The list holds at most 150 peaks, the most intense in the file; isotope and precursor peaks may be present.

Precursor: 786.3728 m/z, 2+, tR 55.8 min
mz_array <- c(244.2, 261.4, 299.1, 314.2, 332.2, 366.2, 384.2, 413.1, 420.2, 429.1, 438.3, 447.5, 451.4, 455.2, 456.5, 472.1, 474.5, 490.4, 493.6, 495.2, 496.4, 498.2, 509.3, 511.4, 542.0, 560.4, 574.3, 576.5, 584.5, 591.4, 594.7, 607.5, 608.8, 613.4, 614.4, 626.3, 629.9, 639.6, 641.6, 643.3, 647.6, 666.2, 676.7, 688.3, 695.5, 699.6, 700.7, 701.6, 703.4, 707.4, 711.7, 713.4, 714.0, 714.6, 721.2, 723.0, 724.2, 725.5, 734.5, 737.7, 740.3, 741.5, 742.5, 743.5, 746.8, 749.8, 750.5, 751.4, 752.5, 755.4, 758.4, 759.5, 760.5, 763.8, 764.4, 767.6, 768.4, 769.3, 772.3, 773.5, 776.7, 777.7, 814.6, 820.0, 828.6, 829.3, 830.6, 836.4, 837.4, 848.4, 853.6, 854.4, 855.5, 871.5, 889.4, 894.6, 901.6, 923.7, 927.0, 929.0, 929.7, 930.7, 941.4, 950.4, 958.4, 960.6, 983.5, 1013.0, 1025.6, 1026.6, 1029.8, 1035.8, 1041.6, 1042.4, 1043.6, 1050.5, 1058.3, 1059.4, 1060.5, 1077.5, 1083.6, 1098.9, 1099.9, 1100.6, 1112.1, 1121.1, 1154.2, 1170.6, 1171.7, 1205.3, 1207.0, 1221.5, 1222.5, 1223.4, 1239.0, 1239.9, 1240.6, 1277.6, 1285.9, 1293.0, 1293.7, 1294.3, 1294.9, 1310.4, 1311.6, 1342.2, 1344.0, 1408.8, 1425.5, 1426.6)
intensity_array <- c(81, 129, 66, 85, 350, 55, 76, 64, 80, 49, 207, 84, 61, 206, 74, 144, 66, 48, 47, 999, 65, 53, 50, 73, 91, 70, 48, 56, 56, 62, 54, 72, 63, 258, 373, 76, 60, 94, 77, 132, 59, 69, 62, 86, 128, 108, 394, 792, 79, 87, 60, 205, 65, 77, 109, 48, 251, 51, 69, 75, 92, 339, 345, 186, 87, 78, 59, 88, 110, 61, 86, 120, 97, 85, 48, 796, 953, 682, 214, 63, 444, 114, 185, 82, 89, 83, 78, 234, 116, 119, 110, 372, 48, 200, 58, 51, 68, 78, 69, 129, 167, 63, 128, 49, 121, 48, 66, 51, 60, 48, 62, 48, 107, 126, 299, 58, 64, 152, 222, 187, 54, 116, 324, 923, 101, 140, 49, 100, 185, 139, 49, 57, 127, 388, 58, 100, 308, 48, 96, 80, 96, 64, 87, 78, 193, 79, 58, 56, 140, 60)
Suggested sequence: GDNNAGNDISLYANK(+6) - very strong, 99%
PTMs: a heavy SILAC label on K15; Monoisotopic mass: 1570.7319 Da; Precursor error: -0.5 ppm; Order not fixed by the main ion series: G1-D2, L11-K15
Peak labels: [(614.4, "y5"), (701.6, "y6"), (814.6, "y7"), (929.7, "y8"), (1043.6, "y9"), (1100.6, "y10"), (1171.7, "y11"), (700.7, "y13++"), (472.1, "b5"), (643.3, "b7"), (758.4, "b8"), (871.5, "b9"), (958.4, "b10"), (1025.6, "y9-H2O"), (1083.6, "y10-NH3"), (384.2, "b4-NH3"), (455.2, "b5-NH3"), (626.3, "b7-NH3"), (740.3, "b8-H2O"), (854.4, "b9-NH3"), (941.4, "b10-NH3"), (855.5, "b9-NH3 iso1"), (930.7, "y8 iso1")]

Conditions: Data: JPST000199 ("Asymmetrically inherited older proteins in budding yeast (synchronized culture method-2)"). Taxon: Saccharomyces cerevisiae. Experimental condition: run type: fraction series; material: mother cells; time: one synchronized cell cycle from virgin G1 cells; fraction: 2. The protease used was trypsin. The instrument used was LTQ Orbitrap. Low-resolution MS/MS; allow 0.5 m/z on fragment masses.